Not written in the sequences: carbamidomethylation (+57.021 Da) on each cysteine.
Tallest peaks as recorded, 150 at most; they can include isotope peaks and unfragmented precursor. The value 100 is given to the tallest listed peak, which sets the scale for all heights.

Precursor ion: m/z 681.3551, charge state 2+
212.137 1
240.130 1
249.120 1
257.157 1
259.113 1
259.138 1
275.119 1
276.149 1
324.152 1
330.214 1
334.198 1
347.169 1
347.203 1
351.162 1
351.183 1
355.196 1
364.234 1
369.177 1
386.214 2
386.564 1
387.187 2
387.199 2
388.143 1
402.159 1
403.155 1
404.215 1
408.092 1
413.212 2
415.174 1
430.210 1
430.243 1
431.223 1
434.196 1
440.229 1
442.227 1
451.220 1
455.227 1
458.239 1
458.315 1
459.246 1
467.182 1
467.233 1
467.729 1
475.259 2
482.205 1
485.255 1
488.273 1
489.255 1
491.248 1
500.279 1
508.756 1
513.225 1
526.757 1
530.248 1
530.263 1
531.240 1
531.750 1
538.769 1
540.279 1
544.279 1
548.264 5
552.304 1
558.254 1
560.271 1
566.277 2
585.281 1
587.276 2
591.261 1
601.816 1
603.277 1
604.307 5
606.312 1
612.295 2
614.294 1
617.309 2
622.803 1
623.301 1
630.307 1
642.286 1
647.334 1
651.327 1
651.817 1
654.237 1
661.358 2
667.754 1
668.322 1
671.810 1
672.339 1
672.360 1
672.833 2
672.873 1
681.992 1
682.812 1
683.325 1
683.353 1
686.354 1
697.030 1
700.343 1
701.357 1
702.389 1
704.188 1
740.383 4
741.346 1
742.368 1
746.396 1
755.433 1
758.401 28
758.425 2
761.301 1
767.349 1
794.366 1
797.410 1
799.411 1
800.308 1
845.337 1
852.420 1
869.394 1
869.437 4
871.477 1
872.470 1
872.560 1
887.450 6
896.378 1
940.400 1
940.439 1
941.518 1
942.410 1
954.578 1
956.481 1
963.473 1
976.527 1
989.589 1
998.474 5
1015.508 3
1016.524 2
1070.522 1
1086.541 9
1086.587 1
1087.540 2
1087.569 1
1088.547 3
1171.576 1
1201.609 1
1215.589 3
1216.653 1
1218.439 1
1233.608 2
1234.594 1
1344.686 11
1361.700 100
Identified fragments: 347.17 = internal FAQ, 347.20 = b3, 351.18 = b6 2+, 355.20 = internal PLGS, 387.19 = y3-NH3, 402.16 = internal GSQE, 404.22 = y3, 458.24 = b4-NH3, 459.25 = b4-NH3 iso1, 475.26 = b4, 491.25 = y4, 530.25 = y5-H2O, 531.24 = y5-NH3, 548.26 = y5, 587.28 = b5-NH3, 604.31 = b5, 612.30 = internal PLGSQE, 617.31 = y11 2+, 661.36 = y6, 672.34 = precursor-H2O 2+, 672.83 = precursor-NH3 2+, 683.35 = b6-H2O, 701.36 = b6, 740.38 = y7-H2O, 758.40 = y7, 797.41 = b7-NH3, 869.44 = y8-H2O, 871.48 = b8, 887.45 = y8, 998.47 = y9-NH3, 1015.51 = y9, 1086.54 = b10, 1087.54 = b10 iso1, 1088.55 = b10 iso2, 1215.59 = b11, 1233.61 = y11, 1361.70 = precursor
Proposed sequence: KFAQEPLGSQEK, probability 99%
Modified residues: none
Formula: C60H96N16O20
Theoretical neutral mass: 1360.6987 Da
Mass error: -2.2 ppm
Intensity explained: 68%
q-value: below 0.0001
Precursor neutral mass: 1360.696 Da
Order taken from the database: F2-A3

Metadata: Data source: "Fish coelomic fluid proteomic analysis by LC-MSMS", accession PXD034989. Digestion protease: trypsin. Instrument | timsTOF Pro.